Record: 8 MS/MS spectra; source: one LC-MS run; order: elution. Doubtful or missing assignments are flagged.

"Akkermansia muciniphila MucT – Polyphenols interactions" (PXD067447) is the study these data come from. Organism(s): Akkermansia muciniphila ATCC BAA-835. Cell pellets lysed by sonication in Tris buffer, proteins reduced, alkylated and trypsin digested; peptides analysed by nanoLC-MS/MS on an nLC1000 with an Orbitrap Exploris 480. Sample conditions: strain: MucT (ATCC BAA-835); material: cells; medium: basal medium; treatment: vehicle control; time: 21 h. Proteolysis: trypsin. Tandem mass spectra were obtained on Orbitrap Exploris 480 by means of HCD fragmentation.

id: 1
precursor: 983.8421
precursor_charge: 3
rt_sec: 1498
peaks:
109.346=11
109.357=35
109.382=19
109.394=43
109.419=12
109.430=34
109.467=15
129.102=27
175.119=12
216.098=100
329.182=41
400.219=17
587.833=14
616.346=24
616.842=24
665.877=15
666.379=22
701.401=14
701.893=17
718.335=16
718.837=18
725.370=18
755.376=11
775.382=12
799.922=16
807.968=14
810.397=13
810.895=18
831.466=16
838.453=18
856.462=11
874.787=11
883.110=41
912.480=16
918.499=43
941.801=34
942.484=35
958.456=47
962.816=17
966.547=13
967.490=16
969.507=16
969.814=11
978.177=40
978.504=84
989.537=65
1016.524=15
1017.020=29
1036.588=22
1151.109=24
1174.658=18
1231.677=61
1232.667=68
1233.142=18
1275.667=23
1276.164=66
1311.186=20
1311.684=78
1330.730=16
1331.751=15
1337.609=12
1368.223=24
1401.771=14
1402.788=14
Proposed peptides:
1) TNIASYSC[Propionamide]RPGDVIAVGGKASSQQLVTR (prob. 0.35)
Observed mass: 2948.504 Da
Fragment assignments: 175.119 -> y1 | 216.098 -> b2 | 329.182 -> b3 | 400.219 -> b4 | 587.833 -> y11^2 | 616.346 -> y12^2 | 616.842 -> y12^2+i | 665.877 -> y13^2 | 666.379 -> y13^2+i | 701.401 -> y14^2 | 718.335 -> b13^2 | 718.837 -> b13^2+i | 810.397 -> b15^2 | 810.895 -> b15^2+i | 831.466 -> y7 | 856.462 -> y17-NH3^2 | 918.499 -> y8 | 978.177 -> precursor-NH3^3 | 978.504 -> precursor-NH3^3+i | 989.537 -> y9 | 1016.524 -> b20^2 | 1017.020 -> b20^2+i | 1174.658 -> y11 | 1231.677 -> y12 | 1275.667 -> y24^2 | 1276.164 -> y24^2+i | 1311.186 -> y25^2 | 1330.730 -> y13 | 1401.771 -> y14

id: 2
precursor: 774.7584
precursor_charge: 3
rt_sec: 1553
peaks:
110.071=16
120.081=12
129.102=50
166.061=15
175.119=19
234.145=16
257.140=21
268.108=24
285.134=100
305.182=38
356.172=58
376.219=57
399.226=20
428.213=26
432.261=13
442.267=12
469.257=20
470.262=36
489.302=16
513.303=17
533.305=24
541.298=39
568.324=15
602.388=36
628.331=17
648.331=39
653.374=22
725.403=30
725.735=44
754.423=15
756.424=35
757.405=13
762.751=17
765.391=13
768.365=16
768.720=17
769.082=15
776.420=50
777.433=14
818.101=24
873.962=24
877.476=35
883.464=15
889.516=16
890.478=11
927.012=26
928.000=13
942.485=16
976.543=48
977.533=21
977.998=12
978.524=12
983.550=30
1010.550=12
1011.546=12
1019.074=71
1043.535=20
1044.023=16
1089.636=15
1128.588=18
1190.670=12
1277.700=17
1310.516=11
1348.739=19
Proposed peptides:
1) FHALVNKYASTLSIKDSLSAR via the M+1 peak (prob. 0.99)
Mods: none | Calculated mass: 2320.2539 Da | Protein match: Tetratricopeptide repeat protein (Amuc_0543, B2UP11) | Observed mass: 2321.253 Da (M+1 peak)
Fragment assignments: 110.071 -> H immonium | 120.081 -> F immonium | 175.119 -> y1 | 257.140 -> a2 | 285.134 -> b2 | 356.172 -> b3 | 469.257 -> b4 | 533.305 -> y5 | 568.324 -> b5 | 648.331 -> y6 | 725.403 -> y20^3 | 725.735 -> y20^3+i | 776.420 -> y7 | 877.476 -> y16^2 | 889.516 -> y8 | 927.012 -> y17^2 | 976.543 -> y9 | 983.550 -> y18^2 | 1010.550 -> y19-NH3^2 | 1019.074 -> y19^2 | 1089.636 -> y10 | 1190.670 -> y11 | 1277.700 -> y12 | 1348.739 -> y13

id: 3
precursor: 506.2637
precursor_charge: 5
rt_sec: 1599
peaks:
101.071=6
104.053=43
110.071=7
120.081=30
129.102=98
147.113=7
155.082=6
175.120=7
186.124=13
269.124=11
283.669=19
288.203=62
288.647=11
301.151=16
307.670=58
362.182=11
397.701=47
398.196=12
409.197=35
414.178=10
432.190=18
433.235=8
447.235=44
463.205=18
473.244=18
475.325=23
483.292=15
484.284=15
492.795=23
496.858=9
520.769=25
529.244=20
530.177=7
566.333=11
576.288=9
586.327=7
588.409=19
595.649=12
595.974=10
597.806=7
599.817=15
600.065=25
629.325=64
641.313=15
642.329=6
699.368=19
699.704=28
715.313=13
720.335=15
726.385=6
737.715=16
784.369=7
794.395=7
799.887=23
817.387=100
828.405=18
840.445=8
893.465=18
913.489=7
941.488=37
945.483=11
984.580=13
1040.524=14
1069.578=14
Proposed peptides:
1) MGKDPITC[Propionamide]RPADLIKPGMEDLR (prob. 0.65)
Observed mass: 2526.282 Da
Fragment assignments: 104.053 -> M immonium | 175.120 -> y1 | 288.203 -> y2 | 301.151 -> internal-GKD | 409.197 -> y7^2 | 414.178 -> b4-H2O | 432.190 -> b4 | 473.244 -> y8^2 | 529.244 -> b5 | 586.327 -> y10^2 | 595.649 -> y15^3 | 629.325 -> y16^3 | 642.329 -> b6 | 699.368 -> y18^3 | 699.704 -> y18^3+i | 720.335 -> y6 | 737.715 -> y19^3 | 817.387 -> y7 | 945.483 -> y8

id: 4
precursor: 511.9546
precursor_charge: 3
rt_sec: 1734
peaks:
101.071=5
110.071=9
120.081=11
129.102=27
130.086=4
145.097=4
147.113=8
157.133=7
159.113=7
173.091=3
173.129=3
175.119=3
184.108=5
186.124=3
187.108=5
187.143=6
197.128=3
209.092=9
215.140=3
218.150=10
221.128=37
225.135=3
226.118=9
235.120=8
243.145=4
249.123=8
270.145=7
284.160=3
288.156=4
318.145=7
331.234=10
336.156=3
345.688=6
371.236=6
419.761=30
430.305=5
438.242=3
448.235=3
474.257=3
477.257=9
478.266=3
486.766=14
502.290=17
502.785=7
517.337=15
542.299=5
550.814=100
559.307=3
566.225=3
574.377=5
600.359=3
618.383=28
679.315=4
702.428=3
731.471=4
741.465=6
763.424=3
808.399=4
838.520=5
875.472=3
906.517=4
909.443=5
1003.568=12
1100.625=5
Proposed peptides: none found
Observed mass: 1532.842 Da

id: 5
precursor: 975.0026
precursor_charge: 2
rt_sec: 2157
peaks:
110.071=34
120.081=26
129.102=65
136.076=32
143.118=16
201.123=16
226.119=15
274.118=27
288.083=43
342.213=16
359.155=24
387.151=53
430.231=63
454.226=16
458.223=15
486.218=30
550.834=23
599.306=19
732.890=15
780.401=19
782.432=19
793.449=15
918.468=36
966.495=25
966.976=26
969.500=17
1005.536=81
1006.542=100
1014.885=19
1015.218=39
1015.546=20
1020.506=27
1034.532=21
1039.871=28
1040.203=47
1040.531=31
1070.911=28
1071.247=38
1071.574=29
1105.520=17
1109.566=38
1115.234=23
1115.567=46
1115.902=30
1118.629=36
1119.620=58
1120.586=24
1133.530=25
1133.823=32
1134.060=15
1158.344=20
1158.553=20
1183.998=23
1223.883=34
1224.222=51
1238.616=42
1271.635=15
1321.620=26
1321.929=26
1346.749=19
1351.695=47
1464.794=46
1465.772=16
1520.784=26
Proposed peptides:
1) SWAEENILPDTFRLEK via the M+1 peak (prob. 0.65)
Observed mass: 1947.991 Da (M+1 peak)
Fragment assignments: 120.081 -> F immonium | 129.102 -> y1-H2O | 274.118 -> b2 | 793.449 -> y6 | 1005.536 -> y8 | 1006.542 -> y8+i | 1118.629 -> y9

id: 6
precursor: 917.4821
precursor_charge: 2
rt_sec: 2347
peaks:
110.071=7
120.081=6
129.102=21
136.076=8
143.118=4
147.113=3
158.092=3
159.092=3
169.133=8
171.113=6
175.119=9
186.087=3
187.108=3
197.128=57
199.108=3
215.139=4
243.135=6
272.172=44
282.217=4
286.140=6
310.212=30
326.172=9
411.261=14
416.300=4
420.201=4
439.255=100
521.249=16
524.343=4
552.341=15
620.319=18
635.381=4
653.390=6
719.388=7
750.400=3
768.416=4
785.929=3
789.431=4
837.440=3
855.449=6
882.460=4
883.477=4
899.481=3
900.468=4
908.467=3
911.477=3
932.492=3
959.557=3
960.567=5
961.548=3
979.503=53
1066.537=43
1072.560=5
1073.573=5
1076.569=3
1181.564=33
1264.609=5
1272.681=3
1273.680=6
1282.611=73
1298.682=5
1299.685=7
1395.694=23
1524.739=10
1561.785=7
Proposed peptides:
1) [Delta:H(2)C(2)]-IGIEITDSPYVVTNMR (prob. 0.85)
Mods: an acetaldehyde adduct on the N-terminus | Calculated mass: 1832.9342 Da | Protein match: Phosphoenolpyruvate carboxykinase [GTP] (pckG, B2URF0) | Observed mass: 1832.950 Da
Fragment assignments: 136.076 -> Y immonium | 143.118 -> internal-GI-CO | 158.092 -> y1-NH3 | 169.133 -> a2 | 171.113 -> internal-GI | 175.119 -> y1 | 197.128 -> b2 | 215.139 -> internal-IT | 243.135 -> internal-IE | 282.217 -> a3 | 310.212 -> b3 | 411.261 -> a4 | 420.201 -> y3 | 439.255 -> b4 | 521.249 -> y4 | 524.343 -> a5 | 552.341 -> b5 | 620.319 -> y5 | 635.381 -> b6-H2O | 653.390 -> b6 | 719.388 -> y6 | 750.400 -> b7-H2O | 768.416 -> b7 | 837.440 -> b8-H2O | 855.449 -> b8 | 882.460 -> y7 | 908.467 -> precursor-H2O^2 | 979.503 -> y8 | 1066.537 -> y9 | 1181.564 -> y10 | 1264.609 -> y11-H2O | 1282.611 -> y11 | 1395.694 -> y12 | 1524.739 -> y13

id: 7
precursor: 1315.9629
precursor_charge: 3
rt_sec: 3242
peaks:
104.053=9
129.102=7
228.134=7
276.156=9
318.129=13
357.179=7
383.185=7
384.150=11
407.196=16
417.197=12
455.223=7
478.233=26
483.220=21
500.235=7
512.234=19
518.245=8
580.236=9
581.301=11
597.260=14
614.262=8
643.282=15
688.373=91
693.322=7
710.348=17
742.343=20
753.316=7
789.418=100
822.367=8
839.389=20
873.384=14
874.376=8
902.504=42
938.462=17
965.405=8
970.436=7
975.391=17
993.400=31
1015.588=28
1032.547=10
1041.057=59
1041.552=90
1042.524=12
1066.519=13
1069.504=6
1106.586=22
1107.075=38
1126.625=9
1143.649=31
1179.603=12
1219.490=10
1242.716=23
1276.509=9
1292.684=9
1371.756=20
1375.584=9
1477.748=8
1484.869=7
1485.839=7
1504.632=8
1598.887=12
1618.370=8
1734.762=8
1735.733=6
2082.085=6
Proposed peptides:
1) TTDVTGCCT[Dehydrated]LP[Oxidation]EGVEMVMPGDNVNLEVQLITPIAMEK (prob. 0.25)
2) TTDVTGCCT[Dehydrated]LPEGVEM[Oxidation]VMPGDNVNLEVQLITPIAMEK (prob. 0.05)
Observed mass: 3944.867 Da
Fragment assignments (first sequence): 104.053 -> M immonium | 129.102 -> y1-H2O | 228.134 -> internal-NL | 276.156 -> y2 | 318.129 -> b3 | 357.179 -> internal-NLE | 384.150 -> internal-PGDN | 407.196 -> y3 | 417.197 -> b4 | 478.233 -> y4 | 483.220 -> internal-PGDNV | 500.235 -> b5-H2O | 518.245 -> b5 | 597.260 -> internal-PGDNVN | 688.373 -> y6 | 789.418 -> y7 | 902.504 -> y8 | 1015.588 -> y9 | 1032.547 -> y19-NH3^2 | 1041.057 -> y19^2 | 1041.552 -> y19^2+i | 1106.586 -> y20^2 | 1126.625 -> y10-NH3 | 1143.649 -> y10 | 1219.490 -> b12 | 1242.716 -> y11 | 1276.509 -> b13 | 1371.756 -> y12 | 1375.584 -> b14 | 1504.632 -> b15 | 1598.887 -> y14 | 1734.762 -> b17

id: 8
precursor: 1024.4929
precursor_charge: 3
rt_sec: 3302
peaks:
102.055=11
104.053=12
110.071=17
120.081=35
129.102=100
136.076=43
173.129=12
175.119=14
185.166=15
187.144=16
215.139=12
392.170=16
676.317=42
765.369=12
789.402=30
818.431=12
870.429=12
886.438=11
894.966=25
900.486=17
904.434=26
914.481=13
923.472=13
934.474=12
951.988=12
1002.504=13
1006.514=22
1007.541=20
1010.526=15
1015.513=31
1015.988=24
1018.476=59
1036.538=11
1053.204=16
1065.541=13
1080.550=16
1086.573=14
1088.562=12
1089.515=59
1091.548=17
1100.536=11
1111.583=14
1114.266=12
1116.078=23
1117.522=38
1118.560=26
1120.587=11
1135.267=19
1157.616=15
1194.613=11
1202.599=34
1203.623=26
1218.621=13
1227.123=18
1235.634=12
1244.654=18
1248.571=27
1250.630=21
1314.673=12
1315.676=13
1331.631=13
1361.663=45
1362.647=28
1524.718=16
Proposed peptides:
1) DANFDADRLVMLYNTELANDLGNLCNR via the M+1 peak (prob. 0.90)
Mods: none | Calculated mass: 3069.4284 Da | Protein match: Methionine--tRNA ligase (Amuc_2103, B2UPN4) | Observed mass: 3070.457 Da (M+1 peak)
Fragment assignments: 102.055 -> E immonium | 104.053 -> M immonium | 120.081 -> F immonium | 136.076 -> Y immonium | 175.119 -> y1 | 392.170 -> y3 | 676.317 -> y6 | 765.369 -> y14-NH3^2 | 789.402 -> y7 | 904.434 -> y8 | 1018.476 -> b9 | 1089.515 -> y10 | 1117.522 -> b10 | 1202.599 -> y11 | 1248.571 -> b11 | 1331.631 -> y12 | 1361.663 -> b12 | 1524.718 -> b13